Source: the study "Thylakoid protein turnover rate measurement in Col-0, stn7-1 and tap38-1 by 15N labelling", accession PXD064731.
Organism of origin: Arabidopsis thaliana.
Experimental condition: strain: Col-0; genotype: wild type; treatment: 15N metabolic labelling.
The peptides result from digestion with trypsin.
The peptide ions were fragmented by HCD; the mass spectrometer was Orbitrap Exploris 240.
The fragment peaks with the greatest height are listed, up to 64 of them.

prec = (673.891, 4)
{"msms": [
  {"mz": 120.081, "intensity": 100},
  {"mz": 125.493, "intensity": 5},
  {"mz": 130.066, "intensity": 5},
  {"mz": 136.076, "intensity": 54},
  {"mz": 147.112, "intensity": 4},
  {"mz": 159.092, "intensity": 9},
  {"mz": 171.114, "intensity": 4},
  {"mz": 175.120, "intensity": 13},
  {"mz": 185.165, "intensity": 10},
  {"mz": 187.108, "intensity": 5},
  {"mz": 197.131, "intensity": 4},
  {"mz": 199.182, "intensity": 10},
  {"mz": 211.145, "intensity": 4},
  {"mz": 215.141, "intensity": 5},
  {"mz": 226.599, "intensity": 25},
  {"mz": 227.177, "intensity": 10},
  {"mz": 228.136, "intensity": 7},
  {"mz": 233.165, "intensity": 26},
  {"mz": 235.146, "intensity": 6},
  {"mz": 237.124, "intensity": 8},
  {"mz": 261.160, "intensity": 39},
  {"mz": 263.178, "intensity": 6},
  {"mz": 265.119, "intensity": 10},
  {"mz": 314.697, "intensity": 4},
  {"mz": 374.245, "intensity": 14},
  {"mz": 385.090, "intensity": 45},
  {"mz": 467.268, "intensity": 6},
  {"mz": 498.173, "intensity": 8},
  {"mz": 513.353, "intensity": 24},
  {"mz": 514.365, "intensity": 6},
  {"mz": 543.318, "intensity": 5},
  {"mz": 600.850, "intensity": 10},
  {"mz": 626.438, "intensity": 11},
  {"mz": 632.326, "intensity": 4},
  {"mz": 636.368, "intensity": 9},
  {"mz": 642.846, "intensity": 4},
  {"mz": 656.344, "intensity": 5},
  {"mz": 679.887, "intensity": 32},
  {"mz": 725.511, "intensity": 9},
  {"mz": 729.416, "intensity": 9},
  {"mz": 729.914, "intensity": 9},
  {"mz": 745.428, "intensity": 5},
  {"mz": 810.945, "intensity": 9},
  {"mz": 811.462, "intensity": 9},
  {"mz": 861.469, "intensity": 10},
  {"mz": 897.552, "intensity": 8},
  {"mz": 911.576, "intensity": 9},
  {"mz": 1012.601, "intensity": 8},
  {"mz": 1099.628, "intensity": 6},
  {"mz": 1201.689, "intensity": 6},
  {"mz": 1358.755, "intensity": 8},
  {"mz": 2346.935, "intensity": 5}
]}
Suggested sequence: FLILGGGSLLTYVSATSTGEVLPIKR (high)
PTMs: none | Explained intensity: 73% | Bond coverage: 16 of 25 | Source protein: Photosystem I reaction center subunit VI-1, chloroplastic (PSAH1, Q9SUI7) | Measured neutral mass: 2691.535 Da | Order taken from the database: F1-L2, L4-S8, G19-E20, P23-K25
Annotated peaks: 120.08: imm. F | 136.08: imm. Y | 171.11: int LG | 175.12: y1+ | 187.11: int VS | 199.18: int LI-CO | 211.15: int LP | 215.14: int LT | 227.18: int LI | 228.14: int LGG | 233.17: a2+ | 237.12: int TY-CO | 261.16: b2+ | 265.12: int TY | 374.25: b3+ | 513.35: y4+ | 600.85: y11++ | 626.44: y5+ | 636.37: y12++ | 679.89: y13++ | 725.51: y6+ | 729.42: y14++ | 729.91: y14++ isotope | 745.43: b8+ | 810.95: y15++ | 811.46: y24+++ | 861.47: y16++ | 911.58: y8+ | 1012.60: y9+ | 1099.63: y10+ | 1358.76: y13+